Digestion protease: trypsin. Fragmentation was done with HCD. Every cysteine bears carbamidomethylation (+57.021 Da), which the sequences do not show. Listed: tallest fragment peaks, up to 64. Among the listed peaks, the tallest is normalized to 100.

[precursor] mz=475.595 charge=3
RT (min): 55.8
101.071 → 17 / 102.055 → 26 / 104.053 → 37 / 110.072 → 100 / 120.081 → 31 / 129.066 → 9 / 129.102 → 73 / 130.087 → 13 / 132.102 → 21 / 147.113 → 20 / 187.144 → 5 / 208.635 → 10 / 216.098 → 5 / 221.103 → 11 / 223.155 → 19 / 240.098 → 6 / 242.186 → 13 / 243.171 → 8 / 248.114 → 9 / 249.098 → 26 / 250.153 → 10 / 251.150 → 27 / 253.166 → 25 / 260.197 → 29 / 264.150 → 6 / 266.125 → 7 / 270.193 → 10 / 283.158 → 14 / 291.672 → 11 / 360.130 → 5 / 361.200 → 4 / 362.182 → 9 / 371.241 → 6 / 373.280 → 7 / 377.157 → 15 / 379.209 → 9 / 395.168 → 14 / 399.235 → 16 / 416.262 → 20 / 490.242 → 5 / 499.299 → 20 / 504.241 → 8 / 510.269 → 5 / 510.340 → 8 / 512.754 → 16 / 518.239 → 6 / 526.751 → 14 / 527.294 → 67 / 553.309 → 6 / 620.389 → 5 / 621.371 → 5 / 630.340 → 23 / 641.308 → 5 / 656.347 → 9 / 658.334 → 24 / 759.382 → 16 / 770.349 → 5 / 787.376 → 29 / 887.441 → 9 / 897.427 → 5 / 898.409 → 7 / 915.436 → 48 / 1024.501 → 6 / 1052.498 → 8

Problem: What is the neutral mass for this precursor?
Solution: 1423.763 Da; that is (m/z − 1.00728) times 3.

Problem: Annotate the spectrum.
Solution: y1 = 132.102, y2 = 260.197, y3 = 373.280, y3^2 = 187.144, y4 = 510.340, y10^2 = 656.347, b2 = 270.193, b3 = 399.235, b4 = 527.294, b4^2 = 264.150, b5 = 658.334, b6 = 787.376, b7 = 915.436, b8 = 1052.498, b8^2 = 526.751, y2-H2O = 242.186, y2-NH3 = 243.171, y5-NH3 = 621.371, b2-NH3 = 253.166, b4-NH3 = 510.269, b5-NH3 = 641.308, b6-NH3 = 770.349, b7-H2O = 897.427, b7-NH3 = 898.409, b8-NH3^2 = 518.239, a3 = 371.241, a4 = 499.299, a5 = 630.340, a6 = 759.382, a7 = 887.441, a8 = 1024.501, int. HL-CO = 223.155, int. HL = 251.150, int. QH = 266.125, int. EQH-H2O = 377.157, int. QHL = 379.209, int. EQH = 395.168, imm(Q) = 101.071, imm(E) = 102.055, imm(M) = 104.053, imm(H) = 110.072

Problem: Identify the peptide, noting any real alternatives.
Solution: LREQMEQHLKL
Estimated probability: 99%
Competing matches: n/a

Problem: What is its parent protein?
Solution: Medium-chain acyl-CoA ligase ACSF2, mitochondrial (Acsf2, Q8VCW8), residues 605 to 615.

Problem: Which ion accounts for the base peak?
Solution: m/z 110.072 is identified as imm(H), representing the immonium ion of histidine.

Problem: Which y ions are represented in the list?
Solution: y1, y2, y3, y4 and y10.

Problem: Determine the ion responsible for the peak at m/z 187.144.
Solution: At m/z 187.144: y3^2, corresponding to the last 3 residues (LKL), charge 2+.